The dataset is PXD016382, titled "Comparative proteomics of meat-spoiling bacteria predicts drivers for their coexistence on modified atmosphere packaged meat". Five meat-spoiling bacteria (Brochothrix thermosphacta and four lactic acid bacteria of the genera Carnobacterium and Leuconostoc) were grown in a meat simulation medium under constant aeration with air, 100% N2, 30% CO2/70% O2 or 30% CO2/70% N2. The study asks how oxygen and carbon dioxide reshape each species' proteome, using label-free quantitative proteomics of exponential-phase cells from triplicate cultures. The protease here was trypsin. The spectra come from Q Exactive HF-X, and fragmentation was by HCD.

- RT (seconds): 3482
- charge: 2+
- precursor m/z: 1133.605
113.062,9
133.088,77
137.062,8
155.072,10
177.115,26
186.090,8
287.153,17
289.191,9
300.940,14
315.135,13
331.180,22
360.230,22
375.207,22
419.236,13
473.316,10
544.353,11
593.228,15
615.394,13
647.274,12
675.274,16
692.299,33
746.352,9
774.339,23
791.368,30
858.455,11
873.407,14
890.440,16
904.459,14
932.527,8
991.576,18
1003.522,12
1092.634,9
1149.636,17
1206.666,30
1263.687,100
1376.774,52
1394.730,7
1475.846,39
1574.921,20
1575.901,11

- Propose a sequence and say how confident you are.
  #1 ANEYDVVVLGGGTGGYVAAIAAAK 0.99

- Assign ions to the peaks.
  289.191 -> y3; 360.230 -> y4; 473.316 -> y5; 544.353 -> y6; 615.394 -> y7; 991.576 -> y11; 1149.636 -> y13; 1206.666 -> y14; 1263.687 -> y15; 1376.774 -> y16; 1475.846 -> y17; 1574.921 -> y18; 186.090 -> b2; 315.135 -> b3; 593.228 -> b5; 692.299 -> b6; 791.368 -> b7; 890.440 -> b8; 1003.522 -> b9; 675.274 -> b6-NH3; 774.339 -> b7-NH3; 873.407 -> b8-NH3

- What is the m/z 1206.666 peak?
  The peak at m/z 1206.666 comes from y14, that is, the last 14 residues (GGTGGYVAAIAAAK), charge 1+.

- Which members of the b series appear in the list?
  b2, b3, b5, b6, b7, b8 and b9.

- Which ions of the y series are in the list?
  y3, y4, y5, y6, y7, y11, y13, y14, y15, y16, y17 and y18.

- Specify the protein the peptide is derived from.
  Dihydrolipoyl dehydrogenase (lpdA, A0A1D2L484, Brochothrix thermosphacta), residues 2 to 25.